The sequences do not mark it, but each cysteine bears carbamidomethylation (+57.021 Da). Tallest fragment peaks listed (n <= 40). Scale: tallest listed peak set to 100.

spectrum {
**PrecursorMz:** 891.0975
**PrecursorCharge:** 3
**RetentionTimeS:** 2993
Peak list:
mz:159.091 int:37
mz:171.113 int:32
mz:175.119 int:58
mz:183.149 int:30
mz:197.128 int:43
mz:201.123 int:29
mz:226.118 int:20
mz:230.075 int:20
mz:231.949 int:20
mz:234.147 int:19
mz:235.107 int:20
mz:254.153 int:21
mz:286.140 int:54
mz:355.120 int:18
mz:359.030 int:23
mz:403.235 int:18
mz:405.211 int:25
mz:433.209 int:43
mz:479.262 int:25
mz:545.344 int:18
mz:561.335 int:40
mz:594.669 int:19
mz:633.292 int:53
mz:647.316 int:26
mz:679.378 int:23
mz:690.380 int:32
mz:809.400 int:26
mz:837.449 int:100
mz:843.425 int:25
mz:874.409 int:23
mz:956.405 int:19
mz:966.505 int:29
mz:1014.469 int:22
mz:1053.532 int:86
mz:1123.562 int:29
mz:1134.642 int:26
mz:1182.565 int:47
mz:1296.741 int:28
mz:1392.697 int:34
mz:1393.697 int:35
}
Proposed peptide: AVDFVDPVYSADPLESEFESSVLR
Reliability: confident, 99%
PTMs: none
Chemical formula: C120H179N27O42
Calculated mass: 2670.2701 Da
Precursor error: +0.2 ppm
Matched intensity: 55%
Backbone bonds with an ion: 11 of 23
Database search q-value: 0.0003
Neutral mass: 2670.271 Da
Fragment assignments:
175.119: y1
561.335: y5
690.380: y6
837.449: y7
1053.532: y9
1182.565: y10
1392.697: y12
171.113: b2
286.140: b3
433.209: b4
843.425: b8
405.211: a4
197.128: internal PV
633.292: internal PVYSAD
1393.697: y12 M+1

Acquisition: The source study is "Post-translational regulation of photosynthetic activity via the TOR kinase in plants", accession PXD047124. In terms of species, the sample is from Nicotiana benthamiana. Proteins were digested with trypsin. Measured on Q Exactive (HCD).